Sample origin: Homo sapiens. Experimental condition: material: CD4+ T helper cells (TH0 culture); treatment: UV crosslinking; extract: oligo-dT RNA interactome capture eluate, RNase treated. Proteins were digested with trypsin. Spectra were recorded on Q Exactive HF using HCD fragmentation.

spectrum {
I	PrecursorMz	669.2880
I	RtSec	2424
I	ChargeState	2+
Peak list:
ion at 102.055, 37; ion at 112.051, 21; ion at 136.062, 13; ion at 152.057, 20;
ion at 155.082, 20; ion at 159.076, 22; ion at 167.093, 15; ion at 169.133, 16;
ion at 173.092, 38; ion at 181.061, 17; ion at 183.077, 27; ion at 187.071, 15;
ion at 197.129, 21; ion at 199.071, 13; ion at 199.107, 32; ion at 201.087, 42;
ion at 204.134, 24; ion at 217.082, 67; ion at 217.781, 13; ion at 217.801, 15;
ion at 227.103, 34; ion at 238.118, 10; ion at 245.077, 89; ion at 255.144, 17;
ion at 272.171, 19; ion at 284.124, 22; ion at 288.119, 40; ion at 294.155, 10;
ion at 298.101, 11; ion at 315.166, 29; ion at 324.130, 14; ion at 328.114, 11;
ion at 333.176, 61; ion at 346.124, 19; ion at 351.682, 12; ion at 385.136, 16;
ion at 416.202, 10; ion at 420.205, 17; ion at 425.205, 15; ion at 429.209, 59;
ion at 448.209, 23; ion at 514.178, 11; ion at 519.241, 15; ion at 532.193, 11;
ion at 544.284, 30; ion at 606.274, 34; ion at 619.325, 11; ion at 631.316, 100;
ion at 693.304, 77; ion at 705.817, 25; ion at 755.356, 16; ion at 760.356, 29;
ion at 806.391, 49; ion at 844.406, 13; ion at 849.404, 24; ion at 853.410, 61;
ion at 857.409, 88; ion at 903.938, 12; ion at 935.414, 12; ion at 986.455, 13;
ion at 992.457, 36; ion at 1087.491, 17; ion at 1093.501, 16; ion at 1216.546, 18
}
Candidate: DETGELSSADE[Carbamidomethyl]K, about even; alternatively DETGELSSADEK[Carbamidomethyl], less likely
Too few site-determining ions to place the modification firmly.
Measured neutral mass: 1336.561 Da
Peaks accounted for (best match): Imm-E = 102.055, a(2) = 217.082, b(2) = 245.077, internal ETG = 288.119, y(2)-H2O = 315.166, b(3)-H2O = 328.114, y(2) = 333.176, b(3) = 346.124, b(4)-H2O = 385.136, y(3) = 448.209, b(5)-H2O = 514.178, y(4) = 519.241, b(5) = 532.193, y(5) = 606.274, y(6) = 693.304, y(7) = 806.391, y(9) = 992.457, y(10) = 1093.501